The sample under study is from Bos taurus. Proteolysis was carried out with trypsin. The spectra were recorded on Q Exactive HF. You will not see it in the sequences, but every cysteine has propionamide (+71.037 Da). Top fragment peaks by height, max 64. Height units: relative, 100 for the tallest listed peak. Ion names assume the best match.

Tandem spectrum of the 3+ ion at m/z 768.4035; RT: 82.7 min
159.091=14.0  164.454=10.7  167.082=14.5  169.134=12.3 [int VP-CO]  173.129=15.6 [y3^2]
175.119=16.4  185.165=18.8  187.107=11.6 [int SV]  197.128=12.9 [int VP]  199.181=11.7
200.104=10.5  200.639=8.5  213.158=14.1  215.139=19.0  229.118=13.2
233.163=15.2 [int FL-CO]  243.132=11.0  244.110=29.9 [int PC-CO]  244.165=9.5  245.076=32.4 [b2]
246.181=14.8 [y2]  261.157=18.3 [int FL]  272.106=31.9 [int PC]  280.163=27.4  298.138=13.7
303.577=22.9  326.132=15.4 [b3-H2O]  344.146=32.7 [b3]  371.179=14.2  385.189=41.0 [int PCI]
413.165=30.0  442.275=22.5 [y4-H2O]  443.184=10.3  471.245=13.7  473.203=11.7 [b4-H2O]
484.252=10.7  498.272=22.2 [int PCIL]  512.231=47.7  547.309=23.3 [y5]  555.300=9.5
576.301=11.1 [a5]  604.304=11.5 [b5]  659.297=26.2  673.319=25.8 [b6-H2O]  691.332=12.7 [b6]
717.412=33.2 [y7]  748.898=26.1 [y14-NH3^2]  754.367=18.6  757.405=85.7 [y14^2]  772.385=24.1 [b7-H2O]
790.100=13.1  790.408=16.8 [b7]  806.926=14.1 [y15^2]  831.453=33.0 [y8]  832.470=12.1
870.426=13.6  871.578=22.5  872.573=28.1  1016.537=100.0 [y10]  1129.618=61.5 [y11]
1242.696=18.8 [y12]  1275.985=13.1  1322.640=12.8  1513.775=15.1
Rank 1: EDVFLSVPCILGQNGISDVVK
Confidence: 99%
PTMs: only the fixed ones
Chemical formula: C102H167N25O33S
Calculated mass: 2302.1879 Da
Precursor error: +0.3 ppm
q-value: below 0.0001
Observed mass: 2302.189 Da
Order not shown by the fragments: E1-D2, F4-L5, P8-C9, G12-Q13, G15-I16, S17-D18, V20-K21